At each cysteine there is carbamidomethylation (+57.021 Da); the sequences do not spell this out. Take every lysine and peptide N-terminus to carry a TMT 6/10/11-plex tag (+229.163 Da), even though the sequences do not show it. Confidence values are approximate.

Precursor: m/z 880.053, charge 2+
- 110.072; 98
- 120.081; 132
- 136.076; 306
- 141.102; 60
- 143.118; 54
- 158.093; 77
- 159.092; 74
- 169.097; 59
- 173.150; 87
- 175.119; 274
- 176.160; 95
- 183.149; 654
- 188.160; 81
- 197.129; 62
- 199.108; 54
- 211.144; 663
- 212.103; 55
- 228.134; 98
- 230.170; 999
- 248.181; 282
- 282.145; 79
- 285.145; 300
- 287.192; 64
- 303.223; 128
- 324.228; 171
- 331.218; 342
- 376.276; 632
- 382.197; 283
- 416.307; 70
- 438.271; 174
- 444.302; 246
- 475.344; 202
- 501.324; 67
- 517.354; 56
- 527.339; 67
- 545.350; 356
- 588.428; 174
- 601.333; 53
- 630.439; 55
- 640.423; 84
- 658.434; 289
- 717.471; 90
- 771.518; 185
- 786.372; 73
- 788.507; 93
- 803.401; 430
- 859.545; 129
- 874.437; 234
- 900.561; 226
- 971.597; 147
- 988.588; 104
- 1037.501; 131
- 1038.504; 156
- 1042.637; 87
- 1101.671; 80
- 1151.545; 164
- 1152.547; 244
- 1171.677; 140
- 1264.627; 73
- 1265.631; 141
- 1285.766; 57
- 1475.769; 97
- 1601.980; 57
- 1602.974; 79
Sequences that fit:
#1 TLTLLEAAELVK [very high]
Elemental formula: C75[13C]8H145N15[15N]2O23 | Matched intensity: 44% | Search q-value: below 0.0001 | Protein's organism: Synechococcus elongatus | Measured neutral mass: 1758.091 Da
Fragment annotation: [(230.170, "whole tag"), (303.223, "a1"), (331.218, "b1"), (376.276, "y1"), (416.307, "a2"), (444.302, "b2"), (475.344, "y2"), (517.354, "a3"), (527.339, "b3-H2O"), (545.350, "b3"), (588.428, "y3"), (630.439, "a4"), (640.423, "b4-H2O"), (658.434, "b4"), (717.471, "y4"), (771.518, "b5"), (788.507, "y5"), (859.545, "y6"), (900.561, "b6"), (971.597, "b7"), (988.588, "y7"), (1042.637, "b8"), (1101.671, "y8"), (1171.677, "b9")]

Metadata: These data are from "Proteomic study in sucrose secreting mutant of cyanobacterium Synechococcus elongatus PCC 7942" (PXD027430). The biological material was derived from Synechococcus elongatus PCC 7942 = FACHB-805. Proteomic analysis of a Synechococcus elongatus PCC 7942 strain engineered for inducible sucrose secretion, to see how sucrose export changes the proteome. Samples were TMT-labelled and pooled, so the single run holds several conditions mixed together. Recorded for this sample: strain: PCC 7942. The proteins were cleaved with trypsin. Spectra from Q Exactive HF.